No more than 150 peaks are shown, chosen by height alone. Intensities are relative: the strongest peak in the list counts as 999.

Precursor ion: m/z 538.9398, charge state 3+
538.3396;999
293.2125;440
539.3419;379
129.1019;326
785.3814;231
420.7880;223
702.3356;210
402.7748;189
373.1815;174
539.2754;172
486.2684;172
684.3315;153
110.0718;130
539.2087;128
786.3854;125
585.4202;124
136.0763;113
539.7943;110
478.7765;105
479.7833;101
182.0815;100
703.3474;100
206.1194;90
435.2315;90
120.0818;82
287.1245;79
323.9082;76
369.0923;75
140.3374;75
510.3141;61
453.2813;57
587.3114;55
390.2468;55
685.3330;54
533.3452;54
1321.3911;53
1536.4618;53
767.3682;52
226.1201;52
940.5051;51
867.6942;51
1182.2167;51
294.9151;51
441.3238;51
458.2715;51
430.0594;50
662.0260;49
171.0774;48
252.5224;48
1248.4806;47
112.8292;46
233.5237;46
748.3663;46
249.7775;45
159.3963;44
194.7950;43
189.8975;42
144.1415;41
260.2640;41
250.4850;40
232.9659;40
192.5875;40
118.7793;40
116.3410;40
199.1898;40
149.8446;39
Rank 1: RDTITDKTARTSSY
Confidence: 99%
Alternatives: none in contention
PTMs: none
Backbone bonds with an ion: 7 of 13
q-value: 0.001
Source protein: Histone-lysine N-methyltransferase NSD2 (NSD2, O96028)
Position in protein: 559-572
Taxon: Homo sapiens
Assigned peaks: 136.0763: imm(Y); 182.0815: y1; 373.1815: b3; 458.2715: a4; 486.2684: b4; 587.3114: b5; 684.3315: y6; 685.3330: y6 iso1; 702.3356: b6; 767.3682: y7-H2O; 785.3814: y7; 786.3854: y7 iso1

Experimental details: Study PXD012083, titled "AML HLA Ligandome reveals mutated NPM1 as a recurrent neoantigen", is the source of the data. The sample was obtained from Homo sapiens. Sample details: material: peripheral blood mononuclear cells; clinical group: acute myeloid leukemia; extract: HLA-bound peptides (immunoprecipitation). These are peptides measured without any protease digest. Fragmentation used: HCD.